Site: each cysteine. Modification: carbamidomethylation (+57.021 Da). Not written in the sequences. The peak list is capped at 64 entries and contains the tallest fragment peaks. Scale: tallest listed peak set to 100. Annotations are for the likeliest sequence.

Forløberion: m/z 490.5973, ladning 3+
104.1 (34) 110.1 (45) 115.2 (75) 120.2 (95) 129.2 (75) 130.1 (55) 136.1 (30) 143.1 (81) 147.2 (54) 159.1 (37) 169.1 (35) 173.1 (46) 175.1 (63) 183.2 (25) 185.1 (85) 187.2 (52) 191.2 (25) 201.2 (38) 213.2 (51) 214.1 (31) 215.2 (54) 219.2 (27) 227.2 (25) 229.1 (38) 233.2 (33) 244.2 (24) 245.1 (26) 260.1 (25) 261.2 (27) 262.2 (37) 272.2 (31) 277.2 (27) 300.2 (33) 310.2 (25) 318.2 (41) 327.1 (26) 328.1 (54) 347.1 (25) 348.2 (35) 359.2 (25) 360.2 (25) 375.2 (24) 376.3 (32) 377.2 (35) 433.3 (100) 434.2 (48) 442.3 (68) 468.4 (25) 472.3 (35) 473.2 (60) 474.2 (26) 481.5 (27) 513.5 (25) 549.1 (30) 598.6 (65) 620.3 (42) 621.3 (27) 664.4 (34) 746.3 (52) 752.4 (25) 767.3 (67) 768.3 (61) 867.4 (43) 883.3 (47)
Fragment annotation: 147.2 (y1), 261.2 (y2), 318.2 (y3), 433.3 (y4), 746.3 (y7), 883.3 (y8), 442.3 (y8^2), 664.4 (y12^2), 143.1 (b2), 375.2 (b4), 244.2 (y2-NH3), 300.2 (y3-H2O), 115.2 (a2), 347.1 (a4), 104.1 (immonium M), 110.1 (immonium H)
Putative IDs:
* AAMTLVHSLLN(+0.98)GNK	0.98
Formula: C63H108N18O20S; Explained intensity: 28%; Bonds covered: 8 of 13; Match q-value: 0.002; Observed mass: 1468.770 Da; Order not fixed by the main ion series: M3-T4, L5-V6, S8-L10

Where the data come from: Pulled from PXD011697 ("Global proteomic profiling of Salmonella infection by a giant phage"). Derived from Salmonella phage SPN3US. Conditions of this sample: material: cells; medium: M9CA medium with glucose. The protease here was trypsin. Note that the instrument was Orbitrap Fusion Lumos. Fragment masses are of low resolution, good to about 0.5 m/z.